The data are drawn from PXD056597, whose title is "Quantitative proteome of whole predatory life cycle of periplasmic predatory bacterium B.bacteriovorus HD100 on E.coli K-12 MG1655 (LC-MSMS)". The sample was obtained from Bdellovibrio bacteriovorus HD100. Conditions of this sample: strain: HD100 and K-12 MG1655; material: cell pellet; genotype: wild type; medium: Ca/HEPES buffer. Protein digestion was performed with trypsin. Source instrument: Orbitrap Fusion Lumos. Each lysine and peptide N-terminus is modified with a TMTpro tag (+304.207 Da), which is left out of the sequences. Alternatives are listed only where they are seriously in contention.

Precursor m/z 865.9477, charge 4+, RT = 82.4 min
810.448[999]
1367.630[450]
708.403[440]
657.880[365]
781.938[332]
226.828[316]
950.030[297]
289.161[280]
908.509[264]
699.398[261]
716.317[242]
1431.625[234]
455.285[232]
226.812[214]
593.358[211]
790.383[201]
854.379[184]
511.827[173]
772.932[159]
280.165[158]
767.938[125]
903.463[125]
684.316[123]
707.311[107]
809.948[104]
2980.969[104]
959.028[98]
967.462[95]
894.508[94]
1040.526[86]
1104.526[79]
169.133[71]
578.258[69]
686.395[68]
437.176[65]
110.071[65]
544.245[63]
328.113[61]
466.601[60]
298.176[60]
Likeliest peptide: KGDIYETFGPVTIPDDHLFVM(+15.99)GDNR
Assignment confidence: 99%
Modifications: oxidation on M21; Chemical formula: C143[13C]14H240N34[15N]4O47S; Calculated monoisotopic mass: 3459.7630 Da; Error: -0.4 ppm; Share of listed intensity explained: 84%; Bonds covered: 15 of 24; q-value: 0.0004; Protein match: Signal peptidase I (lepB, Q6MPK1); Residues: 184-208; Protein's organism: Bdellovibrio bacteriovorus; Neutral mass: 3459.762 Da; Order not fixed by the main ion series: K1-D3, P10-V11, P14-D16, V20-D23, N24-R25
Peak labels: 810.45 (b9^2) | 1367.63 (y12-CH4SO) | 708.40 (b7^2) | 657.88 (b6^2) | 781.94 (b8^2) | 950.03 (b12-H2O^2) | 289.16 (y2) | 908.51 (b11^2) | 699.40 (b7-H2O^2) | 716.32 (y12^2) | 1431.63 (y12) | 455.29 (b3^2) | 593.36 (b5^2) | 790.38 (y7-CH4SO) | 854.38 (y7) | 511.83 (b4^2) | 772.93 (b8-H2O^2) | 280.17 (internal PVT-H2O) | 903.46 (y8-CH4SO) | 684.32 (y12-CH4SO^2) | 707.31 (y6) | 959.03 (b12^2) | 967.46 (y8) | 1040.53 (y9-CH4SO) | 1104.53 (y9) | 578.26 (internal PDDHL) | 110.07 (imm H) | 544.25 (y5-CH4SO) | 328.11 (internal PDD) | 298.18 (internal PVT)